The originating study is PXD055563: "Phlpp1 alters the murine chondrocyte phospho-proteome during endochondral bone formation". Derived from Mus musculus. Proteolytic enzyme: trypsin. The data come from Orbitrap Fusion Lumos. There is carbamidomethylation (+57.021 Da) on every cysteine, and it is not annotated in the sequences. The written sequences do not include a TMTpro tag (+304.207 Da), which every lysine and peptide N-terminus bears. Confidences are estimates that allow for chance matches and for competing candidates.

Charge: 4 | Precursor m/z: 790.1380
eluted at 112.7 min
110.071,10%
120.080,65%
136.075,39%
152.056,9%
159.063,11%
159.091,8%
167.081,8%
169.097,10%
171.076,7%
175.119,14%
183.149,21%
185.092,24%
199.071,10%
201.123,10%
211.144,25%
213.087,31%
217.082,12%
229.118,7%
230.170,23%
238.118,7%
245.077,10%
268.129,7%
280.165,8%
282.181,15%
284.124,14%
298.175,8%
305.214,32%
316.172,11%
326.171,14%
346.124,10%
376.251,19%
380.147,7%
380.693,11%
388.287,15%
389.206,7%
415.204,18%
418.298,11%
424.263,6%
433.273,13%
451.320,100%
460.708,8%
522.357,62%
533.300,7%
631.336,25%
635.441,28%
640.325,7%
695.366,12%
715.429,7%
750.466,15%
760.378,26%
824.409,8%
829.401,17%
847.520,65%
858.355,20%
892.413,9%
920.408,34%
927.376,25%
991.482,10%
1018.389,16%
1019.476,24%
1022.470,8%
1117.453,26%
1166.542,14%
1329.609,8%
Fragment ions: 120.080 = immonium F, 136.075 = immonium Y, 167.081 = internal SP-H2O, 169.097 = internal AP, 183.149 = internal PL-CO, 185.092 = internal SP, 199.071 = internal TD-H2O, 201.123 = internal EV-CO, 211.144 = internal PL, 213.087 = internal PD, 217.082 = internal TD, 229.118 = internal EV, 245.077 = internal DE, 280.165 = internal SPL-H2O, 282.181 = internal PLA, 284.124 = internal APD, 298.175 = internal SPL, 305.214 = tag ion, 326.171 = internal PDL, 346.124 = internal TDE, 376.251 = b1, 380.147 = internal YTD, 424.263 = y5^2, 433.273 = b2, 451.320 = y1, 522.357 = y2, 631.336 = b4-H3PO4, 635.441 = y3, 640.325 = y20^4, 750.466 = y4, 760.378 = b5-H3PO4, 847.520 = y5, 858.355 = b5, 920.408 = b6-H3PO4, 1018.389 = b6, 1019.476 = b7-H3PO4, 1117.453 = b7, 1166.542 = b8-H3PO4, 1329.609 = b9-H3PO4
Hits:
1) AGS[+79.9663]EECVFYTDEVASPLAPDLAK (0.99)
Modified residues: phosphorylation on S3; Formula: C124[13C]14H216N27[15N]4O48PS; Mass error: +0.2 ppm; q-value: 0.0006; Protein match: Protein MTSS 2 (Mtss2, Q6P9S0); Residues: 573-595; Observed mass: 3156.523 Da